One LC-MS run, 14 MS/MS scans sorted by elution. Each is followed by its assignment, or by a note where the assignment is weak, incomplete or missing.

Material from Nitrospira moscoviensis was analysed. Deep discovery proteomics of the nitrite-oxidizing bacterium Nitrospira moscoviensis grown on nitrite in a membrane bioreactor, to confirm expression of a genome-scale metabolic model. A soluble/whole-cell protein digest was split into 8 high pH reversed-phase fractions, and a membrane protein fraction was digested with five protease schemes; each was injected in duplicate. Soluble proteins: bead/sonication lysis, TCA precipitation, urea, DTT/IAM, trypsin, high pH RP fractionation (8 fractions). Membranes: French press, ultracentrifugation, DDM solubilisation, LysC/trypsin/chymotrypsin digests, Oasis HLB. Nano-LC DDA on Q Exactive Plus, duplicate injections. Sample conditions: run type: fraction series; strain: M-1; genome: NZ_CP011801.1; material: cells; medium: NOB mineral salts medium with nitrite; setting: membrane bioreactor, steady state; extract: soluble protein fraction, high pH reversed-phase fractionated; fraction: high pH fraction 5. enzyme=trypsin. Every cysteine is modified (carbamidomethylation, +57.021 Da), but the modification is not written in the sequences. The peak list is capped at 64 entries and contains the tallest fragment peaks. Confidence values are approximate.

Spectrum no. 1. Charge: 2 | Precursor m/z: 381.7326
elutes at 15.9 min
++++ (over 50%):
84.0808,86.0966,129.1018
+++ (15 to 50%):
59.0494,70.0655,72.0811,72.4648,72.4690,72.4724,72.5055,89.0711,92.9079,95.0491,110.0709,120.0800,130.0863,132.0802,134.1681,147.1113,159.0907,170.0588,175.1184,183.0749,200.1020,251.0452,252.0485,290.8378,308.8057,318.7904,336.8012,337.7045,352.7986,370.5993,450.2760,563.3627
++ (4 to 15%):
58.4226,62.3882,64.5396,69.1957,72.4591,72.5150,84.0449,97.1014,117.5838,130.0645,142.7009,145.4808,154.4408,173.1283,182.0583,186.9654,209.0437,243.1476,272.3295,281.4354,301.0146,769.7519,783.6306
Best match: no reliable match

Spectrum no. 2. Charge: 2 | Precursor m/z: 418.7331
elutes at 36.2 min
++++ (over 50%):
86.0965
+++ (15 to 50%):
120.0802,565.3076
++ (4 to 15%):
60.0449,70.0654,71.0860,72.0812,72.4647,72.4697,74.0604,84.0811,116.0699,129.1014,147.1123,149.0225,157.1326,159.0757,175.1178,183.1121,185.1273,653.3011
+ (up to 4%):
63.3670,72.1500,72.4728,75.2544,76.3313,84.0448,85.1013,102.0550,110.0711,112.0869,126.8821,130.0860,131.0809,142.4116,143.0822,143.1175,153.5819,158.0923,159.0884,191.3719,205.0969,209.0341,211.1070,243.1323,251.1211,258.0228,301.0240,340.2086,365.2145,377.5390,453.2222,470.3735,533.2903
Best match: unassigned

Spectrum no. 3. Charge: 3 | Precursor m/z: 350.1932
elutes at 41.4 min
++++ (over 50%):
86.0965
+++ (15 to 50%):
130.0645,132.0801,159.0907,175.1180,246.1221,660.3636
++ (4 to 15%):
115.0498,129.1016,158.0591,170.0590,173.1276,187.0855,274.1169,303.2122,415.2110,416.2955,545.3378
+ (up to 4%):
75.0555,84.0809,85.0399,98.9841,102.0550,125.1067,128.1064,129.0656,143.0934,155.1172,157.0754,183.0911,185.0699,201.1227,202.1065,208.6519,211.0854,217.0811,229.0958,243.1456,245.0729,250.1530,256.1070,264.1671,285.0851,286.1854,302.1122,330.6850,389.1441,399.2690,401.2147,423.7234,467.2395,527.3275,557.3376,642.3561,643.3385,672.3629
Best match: none found

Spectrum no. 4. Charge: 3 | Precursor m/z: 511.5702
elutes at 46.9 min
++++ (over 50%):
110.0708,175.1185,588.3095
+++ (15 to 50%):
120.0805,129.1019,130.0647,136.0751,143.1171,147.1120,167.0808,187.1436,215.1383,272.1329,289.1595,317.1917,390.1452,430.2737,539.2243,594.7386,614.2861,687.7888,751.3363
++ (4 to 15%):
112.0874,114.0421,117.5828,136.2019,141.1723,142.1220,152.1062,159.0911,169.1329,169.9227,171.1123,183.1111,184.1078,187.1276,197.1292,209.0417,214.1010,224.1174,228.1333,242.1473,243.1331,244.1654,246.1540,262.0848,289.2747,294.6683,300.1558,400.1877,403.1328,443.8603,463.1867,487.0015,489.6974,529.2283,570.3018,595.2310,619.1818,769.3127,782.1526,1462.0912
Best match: none found

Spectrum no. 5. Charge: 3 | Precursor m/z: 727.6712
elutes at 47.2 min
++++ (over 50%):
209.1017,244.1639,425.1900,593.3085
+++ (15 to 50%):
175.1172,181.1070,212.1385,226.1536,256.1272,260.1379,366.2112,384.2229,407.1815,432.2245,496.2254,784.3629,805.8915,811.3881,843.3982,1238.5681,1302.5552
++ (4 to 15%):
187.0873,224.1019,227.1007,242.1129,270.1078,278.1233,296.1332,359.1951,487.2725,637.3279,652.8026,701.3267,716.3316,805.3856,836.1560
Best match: TWHAPGTKPEDLM[Oxidation]GPDGMPK
Confidence: fairly high, 90%
Peak identities: 226.15 = y2-H2O, 244.16 = y2, 256.13 = internal PGT, 260.14 = a2, 270.11 = internal GPD, 384.22 = internal PGTK, 407.18 = b3-H2O, 425.19 = b3, 432.22 = y4, 496.23 = b4, 701.33 = y7, 784.36 = y8-CH4SO, 811.39 = y16-CH4SO++, 843.40 = y16++, 1238.57 = y12-CH4SO, 1302.56 = y12

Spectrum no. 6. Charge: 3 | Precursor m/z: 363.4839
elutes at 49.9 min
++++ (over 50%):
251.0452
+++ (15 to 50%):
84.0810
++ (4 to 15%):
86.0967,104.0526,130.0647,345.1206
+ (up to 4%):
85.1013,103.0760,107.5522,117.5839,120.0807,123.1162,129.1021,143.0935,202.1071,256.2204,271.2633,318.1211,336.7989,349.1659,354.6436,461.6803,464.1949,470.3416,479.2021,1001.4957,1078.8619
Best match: none found

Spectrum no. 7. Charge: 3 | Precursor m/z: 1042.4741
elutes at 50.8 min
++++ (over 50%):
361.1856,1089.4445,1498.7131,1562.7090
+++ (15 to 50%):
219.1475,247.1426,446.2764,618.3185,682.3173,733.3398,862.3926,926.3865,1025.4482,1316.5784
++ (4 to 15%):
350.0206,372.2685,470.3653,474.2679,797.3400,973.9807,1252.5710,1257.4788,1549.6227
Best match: no reliable match

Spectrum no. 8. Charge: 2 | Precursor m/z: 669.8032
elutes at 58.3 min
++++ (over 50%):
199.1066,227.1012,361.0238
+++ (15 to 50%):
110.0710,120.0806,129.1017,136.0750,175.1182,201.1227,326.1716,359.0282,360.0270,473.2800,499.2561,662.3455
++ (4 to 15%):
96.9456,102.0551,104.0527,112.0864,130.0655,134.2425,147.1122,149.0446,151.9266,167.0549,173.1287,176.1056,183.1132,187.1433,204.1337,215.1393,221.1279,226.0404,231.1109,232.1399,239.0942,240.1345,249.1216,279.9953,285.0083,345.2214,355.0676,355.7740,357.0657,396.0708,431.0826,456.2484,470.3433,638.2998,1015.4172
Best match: unassigned

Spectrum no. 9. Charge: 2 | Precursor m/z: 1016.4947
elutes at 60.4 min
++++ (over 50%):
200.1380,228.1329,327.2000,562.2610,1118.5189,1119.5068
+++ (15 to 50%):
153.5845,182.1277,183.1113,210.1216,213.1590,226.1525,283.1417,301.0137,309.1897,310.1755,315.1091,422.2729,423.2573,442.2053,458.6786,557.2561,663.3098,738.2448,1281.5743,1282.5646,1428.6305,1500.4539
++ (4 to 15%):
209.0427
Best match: unknown

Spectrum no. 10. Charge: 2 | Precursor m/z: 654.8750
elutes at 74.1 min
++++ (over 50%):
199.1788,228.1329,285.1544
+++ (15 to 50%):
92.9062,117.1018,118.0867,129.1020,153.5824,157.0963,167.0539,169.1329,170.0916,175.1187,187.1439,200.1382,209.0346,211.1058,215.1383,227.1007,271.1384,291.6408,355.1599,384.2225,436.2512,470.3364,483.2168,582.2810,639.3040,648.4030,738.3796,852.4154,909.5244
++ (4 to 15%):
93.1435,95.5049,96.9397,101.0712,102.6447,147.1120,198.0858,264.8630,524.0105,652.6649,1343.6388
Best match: no peptide assigned

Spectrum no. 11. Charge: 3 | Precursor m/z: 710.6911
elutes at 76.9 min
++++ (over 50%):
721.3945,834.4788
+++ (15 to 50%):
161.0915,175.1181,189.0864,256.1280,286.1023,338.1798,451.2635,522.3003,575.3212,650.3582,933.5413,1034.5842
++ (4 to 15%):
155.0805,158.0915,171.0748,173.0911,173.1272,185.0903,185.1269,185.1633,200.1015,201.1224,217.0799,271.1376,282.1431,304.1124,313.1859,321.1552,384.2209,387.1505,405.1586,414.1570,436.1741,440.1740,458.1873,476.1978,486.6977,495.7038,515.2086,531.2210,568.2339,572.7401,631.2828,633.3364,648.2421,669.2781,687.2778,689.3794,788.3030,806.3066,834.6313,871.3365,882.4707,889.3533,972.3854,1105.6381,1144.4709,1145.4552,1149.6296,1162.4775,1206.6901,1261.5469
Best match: unknown

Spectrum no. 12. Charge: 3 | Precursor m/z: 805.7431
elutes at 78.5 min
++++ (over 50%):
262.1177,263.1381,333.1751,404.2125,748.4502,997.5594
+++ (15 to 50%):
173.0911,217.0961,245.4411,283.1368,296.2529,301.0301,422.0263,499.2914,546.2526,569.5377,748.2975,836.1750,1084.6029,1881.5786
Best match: EASADGIVAAANFNSPGQVVIAGEK
Confidence: low, 60%
Peak identities: 173.09 = a2, 283.14 = internal PGQ, 333.18 = y3, 404.21 = y4, 499.29 = y10++, 997.56 = y10, 1084.60 = y11

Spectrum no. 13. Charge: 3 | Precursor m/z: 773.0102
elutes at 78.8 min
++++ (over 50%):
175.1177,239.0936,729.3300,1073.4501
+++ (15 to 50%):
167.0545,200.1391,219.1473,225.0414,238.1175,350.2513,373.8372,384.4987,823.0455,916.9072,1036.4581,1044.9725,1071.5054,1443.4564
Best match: none found

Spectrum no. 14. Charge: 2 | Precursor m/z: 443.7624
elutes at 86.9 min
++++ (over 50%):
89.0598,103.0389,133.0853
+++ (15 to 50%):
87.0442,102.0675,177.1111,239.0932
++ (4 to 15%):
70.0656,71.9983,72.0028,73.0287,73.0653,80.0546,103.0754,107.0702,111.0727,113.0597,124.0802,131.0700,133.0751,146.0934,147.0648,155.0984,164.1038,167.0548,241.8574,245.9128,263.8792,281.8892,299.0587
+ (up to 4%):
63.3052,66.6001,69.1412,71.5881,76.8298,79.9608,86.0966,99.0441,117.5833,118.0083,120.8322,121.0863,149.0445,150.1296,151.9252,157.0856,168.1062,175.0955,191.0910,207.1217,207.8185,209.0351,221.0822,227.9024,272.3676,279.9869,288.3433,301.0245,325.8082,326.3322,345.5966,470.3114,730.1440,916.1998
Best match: not identified